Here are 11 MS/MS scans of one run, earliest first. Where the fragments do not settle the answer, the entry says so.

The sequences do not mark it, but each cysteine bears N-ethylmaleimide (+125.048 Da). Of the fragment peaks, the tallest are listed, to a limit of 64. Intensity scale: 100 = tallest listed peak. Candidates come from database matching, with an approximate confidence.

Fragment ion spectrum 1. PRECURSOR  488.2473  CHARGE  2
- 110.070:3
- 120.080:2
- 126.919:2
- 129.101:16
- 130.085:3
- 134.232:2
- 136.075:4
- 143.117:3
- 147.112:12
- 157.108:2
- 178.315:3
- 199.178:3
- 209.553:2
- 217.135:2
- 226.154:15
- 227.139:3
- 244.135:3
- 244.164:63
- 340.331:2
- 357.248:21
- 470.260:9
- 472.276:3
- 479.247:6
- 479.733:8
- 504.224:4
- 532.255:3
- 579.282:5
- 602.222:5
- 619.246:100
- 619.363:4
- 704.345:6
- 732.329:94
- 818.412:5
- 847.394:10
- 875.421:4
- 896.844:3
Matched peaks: no ion series assigned
Proposed peptide: unknown

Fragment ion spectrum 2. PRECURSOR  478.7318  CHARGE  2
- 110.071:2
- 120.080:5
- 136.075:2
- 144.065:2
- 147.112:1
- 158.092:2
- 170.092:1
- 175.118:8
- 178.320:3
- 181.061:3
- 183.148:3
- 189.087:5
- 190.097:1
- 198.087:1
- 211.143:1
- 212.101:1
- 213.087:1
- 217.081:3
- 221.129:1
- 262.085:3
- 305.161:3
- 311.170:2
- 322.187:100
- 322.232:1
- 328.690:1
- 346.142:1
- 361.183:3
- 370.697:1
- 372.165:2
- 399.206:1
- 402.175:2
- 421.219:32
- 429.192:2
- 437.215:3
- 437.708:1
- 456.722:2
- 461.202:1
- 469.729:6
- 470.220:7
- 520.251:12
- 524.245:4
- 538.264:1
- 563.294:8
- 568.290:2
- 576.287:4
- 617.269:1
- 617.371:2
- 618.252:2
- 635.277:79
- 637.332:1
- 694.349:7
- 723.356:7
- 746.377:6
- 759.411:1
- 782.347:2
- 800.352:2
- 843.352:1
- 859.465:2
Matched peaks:
ion	m/z
y1	175.118
y2	322.187
y3	437.215
y5++	370.697
y6++	421.219
b2	217.081
b4	520.251
b5	635.277
b6	782.347
y1-NH3	158.092
y2-NH3	305.161
y4-NH3	576.287
y5-NH3	723.356
b3-H2O	346.142
b5-H2O	617.269
b5-NH3	618.252
a2	189.087
precursor-H2O++	469.729
precursor-NH3++	470.220
imm F	120.080
Proposed peptide: DTFRDFR 0.70; or something else 0.30

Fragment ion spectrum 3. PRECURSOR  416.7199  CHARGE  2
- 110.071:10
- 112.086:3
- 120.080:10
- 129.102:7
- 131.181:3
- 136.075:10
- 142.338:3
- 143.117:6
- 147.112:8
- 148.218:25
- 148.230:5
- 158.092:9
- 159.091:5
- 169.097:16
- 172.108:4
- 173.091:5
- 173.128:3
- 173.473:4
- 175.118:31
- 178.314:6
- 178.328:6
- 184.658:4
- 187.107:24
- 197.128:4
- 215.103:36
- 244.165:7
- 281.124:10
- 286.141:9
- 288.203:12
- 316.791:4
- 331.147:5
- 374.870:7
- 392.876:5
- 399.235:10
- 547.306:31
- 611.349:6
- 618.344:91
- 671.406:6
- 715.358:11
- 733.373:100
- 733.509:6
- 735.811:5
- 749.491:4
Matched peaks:
ion	m/z
y1	175.118
y2	288.203
y4	547.306
y5	618.344
y6	733.373
b2	215.103
b3	286.141
y1-NH3	158.092
y3-NH3	399.235
y6-H2O	715.358
a2	187.107
int AMQ	331.147
imm R-NH3	112.086
Proposed peptide: VDAMQLR 0.75; or something else 0.25

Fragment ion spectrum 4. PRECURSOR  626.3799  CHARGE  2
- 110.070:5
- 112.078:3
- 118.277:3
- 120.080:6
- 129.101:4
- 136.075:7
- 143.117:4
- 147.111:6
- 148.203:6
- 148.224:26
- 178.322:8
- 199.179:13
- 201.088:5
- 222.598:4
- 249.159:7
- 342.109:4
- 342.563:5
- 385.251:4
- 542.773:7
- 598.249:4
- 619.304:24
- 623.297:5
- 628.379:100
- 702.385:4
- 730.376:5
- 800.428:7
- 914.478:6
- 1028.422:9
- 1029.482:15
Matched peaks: no ion series assigned
Proposed peptide: unknown

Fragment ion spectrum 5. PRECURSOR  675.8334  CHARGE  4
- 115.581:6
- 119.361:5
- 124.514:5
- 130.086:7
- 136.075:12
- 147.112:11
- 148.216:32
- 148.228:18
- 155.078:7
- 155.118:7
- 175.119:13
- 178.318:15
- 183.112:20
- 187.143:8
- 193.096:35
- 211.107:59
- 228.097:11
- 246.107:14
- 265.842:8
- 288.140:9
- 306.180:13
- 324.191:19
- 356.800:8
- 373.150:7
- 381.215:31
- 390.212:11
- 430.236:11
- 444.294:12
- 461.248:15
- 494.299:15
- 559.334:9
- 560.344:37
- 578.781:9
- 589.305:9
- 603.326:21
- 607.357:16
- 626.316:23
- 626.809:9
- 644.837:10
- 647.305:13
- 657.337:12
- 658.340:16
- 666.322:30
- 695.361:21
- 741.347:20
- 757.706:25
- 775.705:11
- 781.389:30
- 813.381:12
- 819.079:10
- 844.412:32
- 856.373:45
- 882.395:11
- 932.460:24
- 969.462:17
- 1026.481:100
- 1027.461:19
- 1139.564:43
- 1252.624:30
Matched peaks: no ion series assigned
Proposed peptide: unknown

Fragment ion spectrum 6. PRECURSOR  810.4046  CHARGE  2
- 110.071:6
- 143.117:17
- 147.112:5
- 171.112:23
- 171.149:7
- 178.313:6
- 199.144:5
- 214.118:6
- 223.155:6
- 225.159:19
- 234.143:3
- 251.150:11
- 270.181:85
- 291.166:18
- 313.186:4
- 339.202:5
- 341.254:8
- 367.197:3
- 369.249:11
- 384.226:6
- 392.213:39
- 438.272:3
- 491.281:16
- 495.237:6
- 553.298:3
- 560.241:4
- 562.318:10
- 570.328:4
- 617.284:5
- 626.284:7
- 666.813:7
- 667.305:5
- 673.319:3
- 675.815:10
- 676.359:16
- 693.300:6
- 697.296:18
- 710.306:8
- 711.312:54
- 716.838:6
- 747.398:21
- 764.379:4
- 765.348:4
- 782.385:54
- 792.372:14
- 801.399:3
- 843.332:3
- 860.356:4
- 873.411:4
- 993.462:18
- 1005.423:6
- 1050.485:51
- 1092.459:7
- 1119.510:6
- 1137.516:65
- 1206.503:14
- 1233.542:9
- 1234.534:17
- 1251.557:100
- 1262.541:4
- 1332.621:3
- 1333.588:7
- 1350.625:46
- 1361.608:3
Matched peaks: no ion series assigned
Proposed peptide: no confident match

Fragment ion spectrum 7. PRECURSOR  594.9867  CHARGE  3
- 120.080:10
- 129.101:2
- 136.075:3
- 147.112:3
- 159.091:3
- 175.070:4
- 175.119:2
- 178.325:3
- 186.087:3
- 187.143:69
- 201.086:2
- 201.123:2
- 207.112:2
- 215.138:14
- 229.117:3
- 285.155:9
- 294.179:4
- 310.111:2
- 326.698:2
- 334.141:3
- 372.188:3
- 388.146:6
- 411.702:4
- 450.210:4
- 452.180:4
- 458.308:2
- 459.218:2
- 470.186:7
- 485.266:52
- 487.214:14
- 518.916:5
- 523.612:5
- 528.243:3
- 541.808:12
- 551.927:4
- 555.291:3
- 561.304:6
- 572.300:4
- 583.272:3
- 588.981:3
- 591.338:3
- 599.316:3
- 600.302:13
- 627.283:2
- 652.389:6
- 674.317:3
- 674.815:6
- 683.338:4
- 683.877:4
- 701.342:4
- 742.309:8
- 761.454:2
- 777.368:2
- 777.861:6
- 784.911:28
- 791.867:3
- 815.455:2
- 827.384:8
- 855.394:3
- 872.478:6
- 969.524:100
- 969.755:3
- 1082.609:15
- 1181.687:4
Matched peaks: no ion series assigned
Proposed peptide: no peptide assigned

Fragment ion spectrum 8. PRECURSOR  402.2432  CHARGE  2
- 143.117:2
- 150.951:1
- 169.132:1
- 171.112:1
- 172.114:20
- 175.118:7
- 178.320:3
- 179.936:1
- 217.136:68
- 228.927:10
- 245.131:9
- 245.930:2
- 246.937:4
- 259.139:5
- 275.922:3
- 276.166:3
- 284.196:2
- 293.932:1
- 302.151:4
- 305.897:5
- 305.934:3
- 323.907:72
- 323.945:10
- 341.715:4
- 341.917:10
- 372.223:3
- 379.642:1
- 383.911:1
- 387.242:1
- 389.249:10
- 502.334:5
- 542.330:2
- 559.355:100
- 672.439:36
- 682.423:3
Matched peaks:
ion	m/z
y1	175.118
y2	276.166
y3	389.249
y4	502.334
y5	559.355
y6	672.439
b2	245.131
b3	302.151
y2-NH3	259.139
y3-NH3	372.223
y5-NH3	542.330
a2	217.136
int LG-CO	143.117
int LG	171.112
int LGL	284.196
Proposed peptide: MLGLLTR 0.98

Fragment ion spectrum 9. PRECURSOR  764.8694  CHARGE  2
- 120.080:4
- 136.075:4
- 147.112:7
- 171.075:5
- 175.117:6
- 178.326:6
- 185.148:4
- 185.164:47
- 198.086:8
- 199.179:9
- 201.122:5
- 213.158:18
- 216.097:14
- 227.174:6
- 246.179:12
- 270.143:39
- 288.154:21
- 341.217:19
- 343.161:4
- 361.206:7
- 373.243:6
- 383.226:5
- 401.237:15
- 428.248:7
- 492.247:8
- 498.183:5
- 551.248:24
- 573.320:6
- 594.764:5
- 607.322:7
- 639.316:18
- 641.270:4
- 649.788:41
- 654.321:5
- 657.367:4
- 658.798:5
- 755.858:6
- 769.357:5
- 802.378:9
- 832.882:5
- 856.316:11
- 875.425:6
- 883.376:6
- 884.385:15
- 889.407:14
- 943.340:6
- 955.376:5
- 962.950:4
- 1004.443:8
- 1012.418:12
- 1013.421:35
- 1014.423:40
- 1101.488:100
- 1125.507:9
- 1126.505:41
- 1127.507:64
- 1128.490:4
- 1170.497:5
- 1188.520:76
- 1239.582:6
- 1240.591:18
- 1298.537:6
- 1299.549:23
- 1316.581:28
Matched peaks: no ion series assigned
Proposed peptide: not identified
Seems to contain ions of: SSLIIEDDYDLSR (2+, m/z 763.37): y1 175.117, b3 288.154, b4 401.237, y7 883.376, y8 1012.418, y9 1125.507

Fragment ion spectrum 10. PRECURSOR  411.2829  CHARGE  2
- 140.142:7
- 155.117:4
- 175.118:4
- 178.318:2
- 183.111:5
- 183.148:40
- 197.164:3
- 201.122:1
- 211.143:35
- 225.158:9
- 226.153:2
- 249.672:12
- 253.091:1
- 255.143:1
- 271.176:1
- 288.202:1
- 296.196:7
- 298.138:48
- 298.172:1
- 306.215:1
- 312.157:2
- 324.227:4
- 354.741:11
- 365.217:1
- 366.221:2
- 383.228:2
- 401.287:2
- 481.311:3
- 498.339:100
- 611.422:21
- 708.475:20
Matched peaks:
ion	m/z
y1	175.118
y2	288.202
y3	401.287
y4	498.339
y4++	249.672
y5	611.422
y5++	306.215
y6	708.475
y6++	354.741
b2	211.143
b3	324.227
y2-NH3	271.176
y4-NH3	481.311
a2	183.148
Proposed peptide: LPIPILR 0.25; or LPLPLLR 0.20; or IPIPLLR 0.20; or IPLPIIR 0.20

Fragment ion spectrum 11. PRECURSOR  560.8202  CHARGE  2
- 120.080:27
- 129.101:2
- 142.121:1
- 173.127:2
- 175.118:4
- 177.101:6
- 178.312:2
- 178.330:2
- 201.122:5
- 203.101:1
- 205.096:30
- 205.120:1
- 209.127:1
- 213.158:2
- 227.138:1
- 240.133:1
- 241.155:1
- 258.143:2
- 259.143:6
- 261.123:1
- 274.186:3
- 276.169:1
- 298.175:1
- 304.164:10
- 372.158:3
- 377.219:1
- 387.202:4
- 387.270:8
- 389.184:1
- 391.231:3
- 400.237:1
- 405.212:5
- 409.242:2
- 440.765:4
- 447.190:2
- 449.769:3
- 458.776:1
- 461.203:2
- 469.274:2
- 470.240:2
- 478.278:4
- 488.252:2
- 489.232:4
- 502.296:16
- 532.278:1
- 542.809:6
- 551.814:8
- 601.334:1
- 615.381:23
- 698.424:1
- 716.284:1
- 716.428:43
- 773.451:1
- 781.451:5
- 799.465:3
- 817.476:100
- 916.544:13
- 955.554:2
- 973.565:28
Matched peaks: no ion series assigned
Proposed peptide: no peptide assigned

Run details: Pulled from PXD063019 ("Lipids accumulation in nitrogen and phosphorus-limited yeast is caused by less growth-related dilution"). The study's record names Yarrowia lipolytica and Rhodotorula toruloides. The sample: strain: IFO0880; material: cells; method: label-free data-dependent acquisition, Orbitrap Fusion Lumos. Proteins were proteolysed with trypsin. MS/MS fragmentation: HCD.